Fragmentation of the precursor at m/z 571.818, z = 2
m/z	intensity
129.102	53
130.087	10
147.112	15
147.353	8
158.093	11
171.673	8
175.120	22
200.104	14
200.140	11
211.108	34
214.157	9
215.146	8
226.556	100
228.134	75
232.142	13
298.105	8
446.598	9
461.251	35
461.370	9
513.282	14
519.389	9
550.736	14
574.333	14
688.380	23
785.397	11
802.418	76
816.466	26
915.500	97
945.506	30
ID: VQINNITQGR, 99%
Modified residues: none
Chemical formula: C47H83N17O16
Theoretical neutral mass: 1141.6204 Da
Bonds covered: 7 of 9
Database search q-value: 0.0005
Observed mass: 1141.621 Da
What each peak is: y1-NH3 (158.093) | y1 (175.120) | a2 (200.140) | b2-NH3 (211.108) | b2 (228.134) | y2 (232.142) | y4 (461.251) | y9-H2O^2 (513.282) | y5 (574.333) | y6 (688.380) | y7-NH3 (785.397) | y7 (802.418) | y8 (915.500)

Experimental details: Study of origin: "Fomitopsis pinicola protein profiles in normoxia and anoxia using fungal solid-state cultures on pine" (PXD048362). Sample source (organism): Fomitopsis pinicola. Proteins were proteolysed with trypsin. Run on Orbitrap Exploris 480.